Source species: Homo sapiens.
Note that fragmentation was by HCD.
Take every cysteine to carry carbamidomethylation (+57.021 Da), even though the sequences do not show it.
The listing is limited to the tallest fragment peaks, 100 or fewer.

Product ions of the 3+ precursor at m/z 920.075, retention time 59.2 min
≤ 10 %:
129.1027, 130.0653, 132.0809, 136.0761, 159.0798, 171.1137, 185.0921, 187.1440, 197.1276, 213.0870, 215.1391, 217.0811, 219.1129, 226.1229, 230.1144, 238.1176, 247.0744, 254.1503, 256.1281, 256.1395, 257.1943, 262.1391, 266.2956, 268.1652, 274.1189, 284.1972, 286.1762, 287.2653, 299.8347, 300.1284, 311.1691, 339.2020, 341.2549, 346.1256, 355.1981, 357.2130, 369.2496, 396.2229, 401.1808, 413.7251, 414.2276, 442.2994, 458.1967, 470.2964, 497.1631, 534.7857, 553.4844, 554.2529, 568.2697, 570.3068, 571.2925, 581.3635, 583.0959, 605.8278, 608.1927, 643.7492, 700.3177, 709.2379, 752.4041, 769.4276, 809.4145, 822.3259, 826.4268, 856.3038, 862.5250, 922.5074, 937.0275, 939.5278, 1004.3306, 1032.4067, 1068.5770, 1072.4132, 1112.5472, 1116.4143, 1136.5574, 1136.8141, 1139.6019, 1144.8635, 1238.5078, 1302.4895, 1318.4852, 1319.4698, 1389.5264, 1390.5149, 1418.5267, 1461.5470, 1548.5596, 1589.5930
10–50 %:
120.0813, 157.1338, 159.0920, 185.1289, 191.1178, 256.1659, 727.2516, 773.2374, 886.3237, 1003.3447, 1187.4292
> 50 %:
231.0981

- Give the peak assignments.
  231.0981 → y2 +PD
346.1256 → y3 +D
727.2516 → y6 +HED
856.3038 → y7 +E
1003.3447 → y8 +M(ox)
1116.4143 → y9 +L
1302.4895 → y10 +W
1548.5596 → y12 +MD
185.1289 → b2 +AL
256.1659 → b3 +A
369.2496 → b4 +L
470.2964 → b5 +T
769.4276 → b8 +GNQ
826.4268 → b9 +G
939.5278 → b10 +I
1068.5770 → b11 +E
1139.6019 → b12 +A
213.0870 → y2-H2O
709.2379 → y6-H2O
752.4041 → b8-NH3
809.4145 → b9-NH3
922.5074 → b10-NH3
157.1338 → a2
341.2549 → a4
442.2994 → a5
171.1137 → int. GI
187.1440 → int. LT-CO
197.1276 → int. LT-H2O
215.1391 → int. LT
247.0744 → int. MD
268.1652 → int. ALT-H2O
286.1762 → int. ALT
300.1284 → int. GNQ
401.1808 → int. TGNQ
497.1631 → int. HEDD
159.0920 → Imm-W

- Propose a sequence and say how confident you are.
  ALALTGNQGIEAAMDWLM(ox)EHEDDPD
Confidence: 0.99

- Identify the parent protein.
  UBX domain-containing protein 1 (UBXN1, Q04323), residues 23 to 47.

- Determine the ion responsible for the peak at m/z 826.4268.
  Ion: b9. m/z: 826.4268. Corresponds to the first 9 residues (ALALTGNQG), charge 1+.